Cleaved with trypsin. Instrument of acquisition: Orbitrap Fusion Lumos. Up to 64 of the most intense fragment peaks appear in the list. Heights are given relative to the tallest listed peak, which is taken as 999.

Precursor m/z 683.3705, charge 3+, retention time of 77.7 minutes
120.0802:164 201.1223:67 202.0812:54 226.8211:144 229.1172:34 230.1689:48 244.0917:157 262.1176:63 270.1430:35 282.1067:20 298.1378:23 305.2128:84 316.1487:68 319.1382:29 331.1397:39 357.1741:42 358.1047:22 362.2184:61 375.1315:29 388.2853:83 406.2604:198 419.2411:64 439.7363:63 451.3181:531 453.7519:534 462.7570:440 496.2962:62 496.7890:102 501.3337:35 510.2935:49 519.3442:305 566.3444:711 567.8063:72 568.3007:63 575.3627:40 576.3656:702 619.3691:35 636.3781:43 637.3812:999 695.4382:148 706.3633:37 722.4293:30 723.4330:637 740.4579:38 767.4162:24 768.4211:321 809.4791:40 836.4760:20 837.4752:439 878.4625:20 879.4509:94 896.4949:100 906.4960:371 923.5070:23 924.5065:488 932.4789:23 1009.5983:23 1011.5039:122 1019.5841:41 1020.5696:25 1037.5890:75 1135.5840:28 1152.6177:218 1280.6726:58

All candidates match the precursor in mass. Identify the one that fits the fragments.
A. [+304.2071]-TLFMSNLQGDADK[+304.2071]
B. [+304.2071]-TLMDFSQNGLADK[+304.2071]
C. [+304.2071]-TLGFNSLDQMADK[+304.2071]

The answer is [+304.2071]-TLGFNSLDQMADK[+304.2071], option C.

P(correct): 0.99
Ions assigned:
ion	m/z
y1	451.3181
y2	566.3444
y3	637.3812
y4	768.4211
y6	1011.5039
b1	406.2604
b2	519.3442
b3	576.3656
b4	723.4330
b5	837.4752
b6	924.5065
b7	1037.5890
b8	1152.6177
b9	1280.6726
y3-H2O	619.3691
y5-H2O	878.4625
y5-NH3	879.4509
y5-H2O^2	439.7363
b2-H2O	501.3337
b6-H2O	906.4960
b7-H2O	1019.5841
b7-NH3	1020.5696
b8-NH3	1135.5840
a4	695.4382
a5	809.4791
a7	1009.5983
int. SL	201.1223
int. NS	202.0812
int. LD	229.1172
int. DQ	244.0917
int. FN	262.1176
int. SLD-H2O	298.1378
int. SLD	316.1487
int. GFN	319.1382
int. QMA	331.1397
int. LDQ	357.1741
int. DQM	375.1315
imm(F)	120.0802
cleaved tag	305.2128